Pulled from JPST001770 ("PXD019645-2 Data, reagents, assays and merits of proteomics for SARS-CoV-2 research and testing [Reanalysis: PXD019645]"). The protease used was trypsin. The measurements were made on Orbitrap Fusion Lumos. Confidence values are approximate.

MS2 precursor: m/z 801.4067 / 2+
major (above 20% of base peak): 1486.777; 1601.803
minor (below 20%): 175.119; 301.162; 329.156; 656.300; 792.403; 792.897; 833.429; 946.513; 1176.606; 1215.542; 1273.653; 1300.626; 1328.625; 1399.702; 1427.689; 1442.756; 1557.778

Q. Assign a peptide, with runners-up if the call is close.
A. DGRPTELGGC[+57.0215]TAIVR
ID confidence: 99%

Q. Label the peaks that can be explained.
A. 175.119 (y1), 301.162 (a3), 329.156 (b3), 656.300 (b6), 792.403 (parent-H2O^2), 792.897 (parent-NH3^2), 833.429 (y8), 946.513 (y9), 1176.606 (y11), 1215.542 (b12), 1273.653 (y12), 1300.626 (a13), 1328.625 (b13), 1399.702 (a14), 1427.689 (b14), 1486.777 (y14), 1601.803 (parent)

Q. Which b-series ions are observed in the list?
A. b3, b6, b12, b13 and b14.

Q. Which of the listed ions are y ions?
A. y1, y8, y9, y11, y12 and y14.

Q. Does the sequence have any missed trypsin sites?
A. It has none.

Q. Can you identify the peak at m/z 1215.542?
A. mz=1215.542; ion=b12; description=the first 12 residues (DGRPTELGGCTA), charge 1+